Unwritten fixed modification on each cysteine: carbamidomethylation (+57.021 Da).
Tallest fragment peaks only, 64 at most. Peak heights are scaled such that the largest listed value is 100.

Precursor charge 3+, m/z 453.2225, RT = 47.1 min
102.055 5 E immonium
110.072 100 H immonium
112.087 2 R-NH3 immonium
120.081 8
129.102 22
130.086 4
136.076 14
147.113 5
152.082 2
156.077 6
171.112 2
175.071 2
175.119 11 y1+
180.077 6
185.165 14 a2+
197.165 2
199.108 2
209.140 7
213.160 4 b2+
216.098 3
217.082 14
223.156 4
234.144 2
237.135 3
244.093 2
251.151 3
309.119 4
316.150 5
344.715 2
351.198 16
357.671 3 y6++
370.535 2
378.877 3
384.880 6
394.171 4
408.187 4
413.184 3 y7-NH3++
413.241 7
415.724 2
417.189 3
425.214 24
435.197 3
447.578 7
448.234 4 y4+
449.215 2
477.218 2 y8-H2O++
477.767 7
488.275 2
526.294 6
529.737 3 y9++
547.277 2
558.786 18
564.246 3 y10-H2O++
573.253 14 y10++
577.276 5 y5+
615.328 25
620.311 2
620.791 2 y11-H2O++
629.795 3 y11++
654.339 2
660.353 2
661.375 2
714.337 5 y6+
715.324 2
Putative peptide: VLSSEQHEMAAR (prob. 99%)
Modifications: none; Explained intensity: 40%; Cleavages seen: 7 of 11; Protein: uridine/cytidine kinase (NEMVEDRAFT_v1g206949, A7S545); Position in protein: 133-144; Neutral mass: 1356.646 Da

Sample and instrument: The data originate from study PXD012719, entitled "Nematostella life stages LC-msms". Species: Nematostella vectensis. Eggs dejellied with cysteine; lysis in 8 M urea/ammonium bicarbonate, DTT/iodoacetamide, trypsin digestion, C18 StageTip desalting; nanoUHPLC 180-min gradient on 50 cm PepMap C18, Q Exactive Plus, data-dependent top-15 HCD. Protein cleavage by trypsin. Acquired with HCD fragmentation.